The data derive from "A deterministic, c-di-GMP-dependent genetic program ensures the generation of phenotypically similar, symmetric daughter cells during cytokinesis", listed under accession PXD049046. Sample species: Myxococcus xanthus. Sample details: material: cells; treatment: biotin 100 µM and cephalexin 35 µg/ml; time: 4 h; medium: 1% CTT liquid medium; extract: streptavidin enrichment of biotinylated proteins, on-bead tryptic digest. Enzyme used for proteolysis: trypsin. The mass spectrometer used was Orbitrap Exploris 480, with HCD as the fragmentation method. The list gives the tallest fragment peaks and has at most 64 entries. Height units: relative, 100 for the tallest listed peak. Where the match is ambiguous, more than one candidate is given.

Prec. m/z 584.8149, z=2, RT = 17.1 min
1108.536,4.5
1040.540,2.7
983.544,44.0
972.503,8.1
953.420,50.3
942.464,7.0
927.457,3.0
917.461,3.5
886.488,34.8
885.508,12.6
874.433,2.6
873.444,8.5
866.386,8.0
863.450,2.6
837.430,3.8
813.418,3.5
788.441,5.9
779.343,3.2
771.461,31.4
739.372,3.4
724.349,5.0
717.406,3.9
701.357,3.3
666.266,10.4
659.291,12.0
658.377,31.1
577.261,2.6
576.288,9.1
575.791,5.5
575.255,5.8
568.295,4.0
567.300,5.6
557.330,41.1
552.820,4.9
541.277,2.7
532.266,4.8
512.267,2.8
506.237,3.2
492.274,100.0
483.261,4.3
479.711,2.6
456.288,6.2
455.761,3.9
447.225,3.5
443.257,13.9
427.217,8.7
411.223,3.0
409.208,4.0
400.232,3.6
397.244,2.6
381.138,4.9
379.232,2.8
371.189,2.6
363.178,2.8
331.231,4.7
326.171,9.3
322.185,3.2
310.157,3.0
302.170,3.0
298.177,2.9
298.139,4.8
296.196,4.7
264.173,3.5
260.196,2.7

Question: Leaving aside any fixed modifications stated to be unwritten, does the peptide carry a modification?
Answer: No modification to report.

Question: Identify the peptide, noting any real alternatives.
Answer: ANPDITPEALK
Estimated probability: 0.99

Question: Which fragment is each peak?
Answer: 260.196 (y2); 331.231 (y3); 557.330 (y5); 658.377 (y6); 771.461 (y7); 886.488 (y8); 983.544 (y9); 492.274 (y9 2+); 381.138 (b4-NH3); 298.139 (internal PEA); 326.171 (internal PDI); 411.223 (internal PEAL); 427.217 (internal PDIT)

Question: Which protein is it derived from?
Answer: Uncharacterized protein (Q8VQY6), residues 337 to 347 (other genes whose proteins hold it: 1).

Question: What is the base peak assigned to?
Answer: The ion observed at m/z 492.274 is y9 2+. It represents the last 9 residues (PDITPEALK), charge 2+.